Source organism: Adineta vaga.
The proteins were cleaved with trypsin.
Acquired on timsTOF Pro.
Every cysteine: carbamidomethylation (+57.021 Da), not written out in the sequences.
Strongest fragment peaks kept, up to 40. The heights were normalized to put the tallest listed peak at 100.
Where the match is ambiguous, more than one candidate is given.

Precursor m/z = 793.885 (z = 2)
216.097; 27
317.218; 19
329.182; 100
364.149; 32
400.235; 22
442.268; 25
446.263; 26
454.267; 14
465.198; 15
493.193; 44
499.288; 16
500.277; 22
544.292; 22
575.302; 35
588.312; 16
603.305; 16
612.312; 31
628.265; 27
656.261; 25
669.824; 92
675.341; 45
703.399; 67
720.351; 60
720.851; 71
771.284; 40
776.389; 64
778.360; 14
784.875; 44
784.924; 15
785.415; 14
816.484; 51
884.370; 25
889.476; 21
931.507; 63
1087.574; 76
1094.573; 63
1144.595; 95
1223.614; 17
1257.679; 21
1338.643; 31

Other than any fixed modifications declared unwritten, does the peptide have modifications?
No, none.

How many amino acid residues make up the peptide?
13 amino acid residues.

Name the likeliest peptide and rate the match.
1. FTDEYDLKEELGK (almost certain, 99%)

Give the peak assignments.
y3 at 317.218, b3 at 364.149, y7-NH3++ at 400.235, y4 at 446.263, a4 at 465.198, b4 at 493.193, y5 at 575.302, y10-H2O++ at 603.305, y10++ at 612.312, a5 at 628.265, b5 at 656.261, y11++ at 669.824, y6 at 703.399, y12++ at 720.351, y12++ isotope at 720.851, b6 at 771.284, prec-H2O++ at 784.875, y7 at 816.484, b7 at 884.370, y8 at 931.507, y9 at 1094.573, y10 at 1223.614, y11 at 1338.643

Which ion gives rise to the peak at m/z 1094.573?
The m/z 1094.573 peak is y9, meaning the last 9 residues (YDLKEELGK), charge 1+.